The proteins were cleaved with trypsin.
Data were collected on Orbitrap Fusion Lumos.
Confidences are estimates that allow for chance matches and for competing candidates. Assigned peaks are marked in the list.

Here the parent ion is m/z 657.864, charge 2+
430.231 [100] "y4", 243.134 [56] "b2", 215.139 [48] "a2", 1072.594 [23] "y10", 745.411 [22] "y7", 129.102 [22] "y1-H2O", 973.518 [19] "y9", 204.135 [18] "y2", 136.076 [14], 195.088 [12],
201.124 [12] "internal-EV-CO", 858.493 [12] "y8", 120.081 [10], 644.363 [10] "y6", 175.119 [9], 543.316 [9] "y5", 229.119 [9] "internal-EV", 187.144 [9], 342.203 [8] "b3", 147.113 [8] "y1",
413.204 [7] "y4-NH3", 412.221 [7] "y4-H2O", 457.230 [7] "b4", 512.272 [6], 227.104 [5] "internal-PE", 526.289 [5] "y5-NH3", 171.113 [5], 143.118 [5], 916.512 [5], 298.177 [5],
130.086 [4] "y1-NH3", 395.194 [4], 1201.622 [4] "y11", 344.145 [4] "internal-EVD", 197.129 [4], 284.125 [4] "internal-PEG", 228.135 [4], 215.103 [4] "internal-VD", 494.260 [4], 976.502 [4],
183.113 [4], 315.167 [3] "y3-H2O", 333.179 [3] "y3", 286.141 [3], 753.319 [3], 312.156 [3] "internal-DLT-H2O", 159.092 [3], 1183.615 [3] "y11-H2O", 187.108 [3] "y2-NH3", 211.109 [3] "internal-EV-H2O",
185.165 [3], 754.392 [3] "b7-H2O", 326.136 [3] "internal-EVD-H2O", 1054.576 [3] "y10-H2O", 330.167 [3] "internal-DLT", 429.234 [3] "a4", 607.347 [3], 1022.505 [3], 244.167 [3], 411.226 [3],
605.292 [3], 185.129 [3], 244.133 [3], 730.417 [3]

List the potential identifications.
1) IEVDLTTIPEGK, near certain, 99%

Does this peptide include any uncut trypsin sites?
Zero.

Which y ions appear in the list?
y1, y2, y3, y4, y5, y6, y7, y8, y9, y10 and y11.